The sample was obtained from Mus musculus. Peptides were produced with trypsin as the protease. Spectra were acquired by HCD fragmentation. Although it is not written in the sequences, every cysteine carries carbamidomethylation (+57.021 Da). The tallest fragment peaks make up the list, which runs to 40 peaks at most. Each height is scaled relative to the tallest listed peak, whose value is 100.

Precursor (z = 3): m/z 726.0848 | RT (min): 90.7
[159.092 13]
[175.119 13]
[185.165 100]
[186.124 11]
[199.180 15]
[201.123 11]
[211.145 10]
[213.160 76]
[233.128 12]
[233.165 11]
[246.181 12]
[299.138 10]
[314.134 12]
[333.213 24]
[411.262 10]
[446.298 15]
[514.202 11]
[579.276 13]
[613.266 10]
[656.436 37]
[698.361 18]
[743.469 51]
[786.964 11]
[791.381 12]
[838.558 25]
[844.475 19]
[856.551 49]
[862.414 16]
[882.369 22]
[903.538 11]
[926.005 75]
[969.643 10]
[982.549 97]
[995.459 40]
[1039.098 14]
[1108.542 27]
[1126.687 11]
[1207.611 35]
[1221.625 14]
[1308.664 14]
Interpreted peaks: 246.18 [y2 +VK]; 333.21 [y3 +S]; 446.30 [y4 +L]; 656.44 [y6 +PL]; 743.47 [y7 +S]; 856.55 [y8 +I]; 969.64 [y9 +I]; 786.96 [y14²⁺]; 844.48 [y15²⁺ +D]; 926.01 [y16²⁺ +Y]; 982.55 [y17²⁺ +I]; 1039.10 [y18²⁺ +L]; 213.16 [b2 +VL]; 1207.61 [b10]; 185.17 [a2]; 201.12 [internal IS]; 211.15 [internal PL]; 411.26 [internal IISP]
Candidate peptides:
1. VLIYDRFGQDIISPLLSVK [99%]
PTMs: none
Theoretical neutral mass: 2175.2303 Da
Cleavages seen: 12 of 18
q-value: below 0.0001
Source protein: Sec1 family domain-containing protein 1 (Scfd1, Q8BRF7)
Location: 42-60
Precursor neutral mass: 2175.233 Da